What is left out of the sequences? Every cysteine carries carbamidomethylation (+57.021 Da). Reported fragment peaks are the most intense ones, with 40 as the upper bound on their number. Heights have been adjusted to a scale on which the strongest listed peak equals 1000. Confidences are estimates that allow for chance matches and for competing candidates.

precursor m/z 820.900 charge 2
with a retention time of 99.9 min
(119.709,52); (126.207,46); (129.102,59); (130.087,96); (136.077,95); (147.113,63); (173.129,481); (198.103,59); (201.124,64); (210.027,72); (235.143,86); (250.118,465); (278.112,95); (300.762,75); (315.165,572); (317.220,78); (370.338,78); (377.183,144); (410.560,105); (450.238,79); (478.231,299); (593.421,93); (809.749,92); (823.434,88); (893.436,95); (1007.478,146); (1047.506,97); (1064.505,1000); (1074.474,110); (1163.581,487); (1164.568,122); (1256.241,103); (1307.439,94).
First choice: SINYVGNTSCEVGIK
P(correct): 0.99
Elemental formula: C69H113N19O25S; Intensity explained: 76%; Bonds covered: 8 of 14; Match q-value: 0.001; Species: Helicobacter pylori; Peptide ends: one end was not made by the enzyme; Residues the ladder does not order: S1-I2, T8-V12, G13-I14
Labelled peaks: 147.113: y1+, 317.220: y3+, 893.436: y8+, 1007.478: y9+, 1064.505: y10+, 1163.581: y11+, 201.124: b2+, 315.165: b3+, 478.231: b4+, 129.102: y1-H2O+, 130.087: y1-NH3+, 173.129: a2+, 450.238: a4+, 250.118: NY-CO internal, 278.112: NY internal, 377.183: NYV internal, 136.077: immonium Y

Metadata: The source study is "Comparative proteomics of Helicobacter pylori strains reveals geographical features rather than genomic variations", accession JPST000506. The sample was digested using trypsin.